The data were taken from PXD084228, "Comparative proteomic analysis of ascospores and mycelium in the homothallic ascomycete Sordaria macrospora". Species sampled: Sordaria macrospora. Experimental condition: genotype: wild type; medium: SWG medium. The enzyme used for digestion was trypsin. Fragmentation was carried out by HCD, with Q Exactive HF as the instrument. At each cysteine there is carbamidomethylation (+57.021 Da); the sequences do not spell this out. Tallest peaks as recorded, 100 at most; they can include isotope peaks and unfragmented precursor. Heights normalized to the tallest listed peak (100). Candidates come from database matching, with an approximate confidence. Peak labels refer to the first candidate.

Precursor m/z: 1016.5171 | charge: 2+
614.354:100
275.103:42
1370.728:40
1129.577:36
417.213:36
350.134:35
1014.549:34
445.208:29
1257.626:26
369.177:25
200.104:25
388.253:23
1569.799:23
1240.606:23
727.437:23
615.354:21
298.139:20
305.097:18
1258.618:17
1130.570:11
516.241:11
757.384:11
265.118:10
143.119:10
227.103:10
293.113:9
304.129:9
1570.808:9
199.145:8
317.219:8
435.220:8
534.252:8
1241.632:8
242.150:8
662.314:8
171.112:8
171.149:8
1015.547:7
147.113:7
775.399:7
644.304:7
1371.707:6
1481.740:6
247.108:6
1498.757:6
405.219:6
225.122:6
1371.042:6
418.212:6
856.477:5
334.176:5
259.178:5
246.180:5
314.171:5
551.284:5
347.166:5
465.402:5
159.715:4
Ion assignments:
* 147.113 = y1
* 246.180 = y2
* 317.219 = y3
* 388.253 = y4
* 614.354 = y6
* 727.437 = y7
* 856.477 = y8
* 1014.549 = y10
* 1129.577 = y11
* 1257.626 = y12
* 1370.728 = y13
* 1498.757 = y14
* 1569.799 = y15
* 293.113 = b2
* 350.134 = b3
* 534.252 = b5
* 662.314 = b6
* 775.399 = b7
* 1240.606 = y12-NH3
* 1481.740 = y14-NH3
* 275.103 = b2-H2O
* 445.208 = b4-H2O
* 516.241 = b5-H2O
* 644.304 = b6-H2O
* 757.384 = b7-H2O
* 265.118 = a2
* 143.119 = int GI-CO
* 171.112 = int GI
* 200.104 = int AQ
* 227.103 = int PE
* 242.150 = int QL
* 298.139 = int PEA
* 334.176 = int YGI
* 369.177 = int PEAA
* 615.354 = y6 isotope
* 1015.547 = y10 isotope
* 1258.618 = y12 isotope
* 1570.808 = y15 isotope
Assignment: EYGIAQLQDGTELPEAAVK (near certain)
Molecular formula: C89H142N22O32
Calculated mass: 2031.0161 Da
Precursor error: +1.8 ppm
Share of listed intensity explained: 81%
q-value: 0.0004
From protein: Probable endonuclease LCL3 (SMACR_05033, A0A8S9A2R0)
Position in protein: 80-98
Order taken from the database: E1-Y2, G10-T11, P14-E15